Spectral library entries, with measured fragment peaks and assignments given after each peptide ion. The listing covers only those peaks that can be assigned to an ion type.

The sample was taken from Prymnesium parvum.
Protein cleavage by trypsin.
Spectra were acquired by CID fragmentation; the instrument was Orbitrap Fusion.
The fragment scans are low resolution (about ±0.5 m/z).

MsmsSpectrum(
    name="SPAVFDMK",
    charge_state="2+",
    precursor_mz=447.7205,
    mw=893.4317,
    peakList=[(617.4, 100, "b6"), (438.8, 76, "parent-H2O++"), (355.1, 27, "b4"), (522.3, 24, "y4-H2O"), (710.3, 22, "y6"), (618.4, 21, "b6 iso1"), (540.3, 18, "y4"), (376.2, 17, "y3-NH3"), (730.4, 15, "b7-H2O"), (147.1, 15, "y1"), (404.2, 13, "y7++"), (256.1, 11, "b3"), (185.2, 10, "b2"), (393.3, 9, "y3")]
)
How sure: very high, 99%

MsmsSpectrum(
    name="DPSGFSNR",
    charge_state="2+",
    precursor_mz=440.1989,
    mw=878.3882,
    peakList=[(431.3, 100, "parent-H2O++"), (580.3, 35, "y5"), (376.1, 27, "y3"), (667.3, 21, "y6"), (523.2, 17, "y4"), (300.1, 16, "b3"), (213.1, 16, "b2"), (185.1, 16, "a2"), (668.3, 12, "y6 iso1"), (504.2, 12, "b5"), (334.2, 12, "y6++"), (357.2, 10, "b4"), (175.0, 10, "y1"), (377.1, 10, "y3 iso1"), (650.3, 9, "y6-NH3"), (382.6, 8, "y7++"), (581.3, 8, "y5 iso1")]
)
How sure: very high, 99%